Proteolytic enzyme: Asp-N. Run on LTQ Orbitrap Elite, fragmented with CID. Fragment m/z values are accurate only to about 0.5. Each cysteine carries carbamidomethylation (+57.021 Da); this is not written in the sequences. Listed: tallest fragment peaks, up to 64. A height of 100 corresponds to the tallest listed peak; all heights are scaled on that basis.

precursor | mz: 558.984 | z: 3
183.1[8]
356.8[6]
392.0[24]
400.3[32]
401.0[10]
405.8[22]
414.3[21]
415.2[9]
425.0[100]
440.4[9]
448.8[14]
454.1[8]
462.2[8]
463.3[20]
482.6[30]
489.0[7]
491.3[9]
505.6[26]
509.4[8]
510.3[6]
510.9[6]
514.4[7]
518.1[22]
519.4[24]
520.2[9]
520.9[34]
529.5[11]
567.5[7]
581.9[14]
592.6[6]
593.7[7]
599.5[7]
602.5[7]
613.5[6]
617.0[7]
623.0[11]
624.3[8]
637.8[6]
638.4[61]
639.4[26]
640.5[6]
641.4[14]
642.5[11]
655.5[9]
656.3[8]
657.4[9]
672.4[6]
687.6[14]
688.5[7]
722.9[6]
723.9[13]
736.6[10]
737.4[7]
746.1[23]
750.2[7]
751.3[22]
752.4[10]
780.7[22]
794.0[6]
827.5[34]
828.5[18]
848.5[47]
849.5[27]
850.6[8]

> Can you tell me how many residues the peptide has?
Length: 14 residues.

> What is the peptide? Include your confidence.
DGKKVIWPIFKWSA (prob. 99%)

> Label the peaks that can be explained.
y4	491.3
y5	638.4
y6	751.3
y7	848.5
y7^2	425.0
y8^2	518.1
y13^2	780.7
y13^3	520.9
b6	641.4
b7	827.5
b7^2	414.3
b9^2	519.4
b11^2	657.4
y5 isotope	639.4
y6 isotope	752.4
b7 isotope	828.5
y7 isotope	849.5

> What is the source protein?
Eukaryotic translation initiation factor 3 subunit B (SPAC25G10.08, Q10425), residues 304 to 317.